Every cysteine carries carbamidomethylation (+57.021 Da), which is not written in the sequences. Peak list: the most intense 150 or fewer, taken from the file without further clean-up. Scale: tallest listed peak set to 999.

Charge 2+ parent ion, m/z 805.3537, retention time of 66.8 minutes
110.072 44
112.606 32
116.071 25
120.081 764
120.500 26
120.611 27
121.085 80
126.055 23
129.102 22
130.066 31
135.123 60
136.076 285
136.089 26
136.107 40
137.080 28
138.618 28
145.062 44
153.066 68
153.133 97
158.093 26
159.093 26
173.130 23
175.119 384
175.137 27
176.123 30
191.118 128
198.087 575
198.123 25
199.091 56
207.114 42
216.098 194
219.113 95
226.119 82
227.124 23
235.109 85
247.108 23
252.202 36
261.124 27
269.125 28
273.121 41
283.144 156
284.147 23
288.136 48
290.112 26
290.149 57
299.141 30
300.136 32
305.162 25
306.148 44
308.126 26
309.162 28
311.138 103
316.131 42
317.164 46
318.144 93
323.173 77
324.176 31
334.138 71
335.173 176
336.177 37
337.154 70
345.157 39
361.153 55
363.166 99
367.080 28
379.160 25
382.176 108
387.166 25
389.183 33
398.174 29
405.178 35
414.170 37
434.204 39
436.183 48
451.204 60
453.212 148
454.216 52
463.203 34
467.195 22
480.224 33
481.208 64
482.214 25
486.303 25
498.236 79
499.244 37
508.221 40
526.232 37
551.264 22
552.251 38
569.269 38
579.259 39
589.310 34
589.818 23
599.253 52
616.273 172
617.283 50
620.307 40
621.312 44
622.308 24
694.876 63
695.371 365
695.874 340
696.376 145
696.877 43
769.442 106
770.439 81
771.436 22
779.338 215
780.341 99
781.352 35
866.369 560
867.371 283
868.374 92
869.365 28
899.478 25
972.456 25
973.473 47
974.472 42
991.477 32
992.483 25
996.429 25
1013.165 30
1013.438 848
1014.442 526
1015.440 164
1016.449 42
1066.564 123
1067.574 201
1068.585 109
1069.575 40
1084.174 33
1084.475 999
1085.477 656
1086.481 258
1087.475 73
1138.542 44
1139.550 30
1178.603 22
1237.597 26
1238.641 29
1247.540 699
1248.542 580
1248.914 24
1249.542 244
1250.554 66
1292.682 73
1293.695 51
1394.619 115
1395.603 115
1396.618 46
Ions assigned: y1 +R at 175.12, y2 +D at 290.15, y3 +Y at 453.21, y4 +Y at 616.27, y5 +Y at 779.34, y6 +S at 866.37, y7 +F at 1013.44, y8 +A at 1084.48, y9 +Y at 1247.54, y10 +F at 1394.62, b2 +GS at 145.06, b3 +A at 216.10, b4 +F at 363.17, b5 +Y at 526.23, y1-NH3 at 158.09, y2-NH3 at 273.12, y3-NH3 at 436.18, y4-NH3 at 599.25, b3-H2O at 198.09, b4-H2O at 345.16, b5-H2O at 508.22, b6-H2O at 579.26, a4 at 335.17, a5 at 498.24, AF-CO internal at 191.12, YA-CO internal at 207.11, AF internal at 219.11, YA internal at 235.11, FY-CO internal at 283.14, SAF-H2O internal at 288.14, SAF internal at 306.15, FY internal at 311.14, AFY internal at 382.18, FSY internal at 398.17, SYY internal at 414.17, immonium F at 120.08, immonium Y at 136.08, immonium F M+1 at 121.09, immonium Y M+1 at 137.08, y1 M+1 at 176.12, b3-H2O M+1 at 199.09, FY-CO internal M+1 at 284.15, a4 M+1 at 336.18, y3 M+1 at 454.22, y5 M+1 at 780.34, y6 M+1 at 867.37, y6 M+2 at 868.37, y7 M+1 at 1014.44, y7 M+2 at 1015.44, y7 M+3 at 1016.45, y8 M+1 at 1085.48, y8 M+2 at 1086.48, y8 M+3 at 1087.48, y9 M+1 at 1248.54, y9 M+2 at 1249.54, y9 M+3 at 1250.55
Likeliest peptide: GSAFYAFSYYYDR
Confidence: 99%
Molecular formula: C78H96N16O22; Protein match: Ectonucleoside triphosphate diphosphohydrolase 5 (Entpd5, Q9WUZ9); Protein positions: 322-334; Taxon: Mus musculus; Residues whose order the peaks leave open: G1-S2

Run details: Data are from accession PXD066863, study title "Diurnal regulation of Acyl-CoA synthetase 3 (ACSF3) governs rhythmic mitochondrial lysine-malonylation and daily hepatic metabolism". Sampled organism(s): Mus musculus. Experimental condition: material: liver; genotype: Acsf3 knockdown (sh-Acsf3); time: 21 hour; extract: anti-malonyl-lysine antibody enrichment; spike-in: heavy SILAC liver reference mix. enzyme=trypsin. The instrument was Orbitrap Exploris 480, and the fragmentation method was HCD.